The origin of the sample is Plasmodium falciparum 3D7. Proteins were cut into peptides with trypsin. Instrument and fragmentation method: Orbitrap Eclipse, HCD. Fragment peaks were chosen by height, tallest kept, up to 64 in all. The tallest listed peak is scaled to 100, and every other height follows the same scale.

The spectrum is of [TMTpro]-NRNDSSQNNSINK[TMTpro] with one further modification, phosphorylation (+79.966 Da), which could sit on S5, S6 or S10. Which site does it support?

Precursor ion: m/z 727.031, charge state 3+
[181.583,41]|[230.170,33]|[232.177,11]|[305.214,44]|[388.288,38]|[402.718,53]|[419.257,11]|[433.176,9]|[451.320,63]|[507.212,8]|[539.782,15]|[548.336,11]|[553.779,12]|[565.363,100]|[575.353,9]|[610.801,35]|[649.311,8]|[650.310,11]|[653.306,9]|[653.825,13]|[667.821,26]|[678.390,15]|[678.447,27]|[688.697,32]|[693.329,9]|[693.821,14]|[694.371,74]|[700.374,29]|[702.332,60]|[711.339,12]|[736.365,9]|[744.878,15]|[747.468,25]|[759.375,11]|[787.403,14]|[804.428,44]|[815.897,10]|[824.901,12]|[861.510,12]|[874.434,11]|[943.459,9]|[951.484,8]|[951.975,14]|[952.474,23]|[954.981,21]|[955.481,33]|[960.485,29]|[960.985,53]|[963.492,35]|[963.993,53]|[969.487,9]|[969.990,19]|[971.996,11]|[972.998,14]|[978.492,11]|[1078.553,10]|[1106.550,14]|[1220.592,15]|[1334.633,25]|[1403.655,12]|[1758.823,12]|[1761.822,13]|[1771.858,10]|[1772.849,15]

Modification at S10 explains b8++ at 610.801, b9++ at 667.821 and b9 at 1334.633; modification at S6 does not. A modification at S10 accounts for b8++ at 610.801, b9++ at 667.821 and b9 at 1334.633, whereas one at S5 does not. The modified site is S10, giving [TMTpro]-NRNDSSQNNS[Phospho]INK[TMTpro].

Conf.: confident, 99%
Fragment annotation: 451.320 y1, 565.363 y2, 678.447 y3, 419.257 b1, 575.353 b2, 804.428 b4, 402.718 b4++, 978.492 b6, 1106.550 b7, 553.779 b7++, 1220.592 b8, 610.801 b8++, 1334.633 b9, 667.821 b9++, 548.336 y2-NH3, 747.468 y4-H3PO4, 861.510 y5-H3PO4, 787.403 b4-NH3, 874.434 b5-NH3, 960.485 b6-H2O, 1403.655 b10-H3PO4, 702.332 b10-H3PO4++, 815.897 b12-H3PO4++, 1078.553 a7, 694.371 prec-H3PO4+++, 305.214 cleaved tag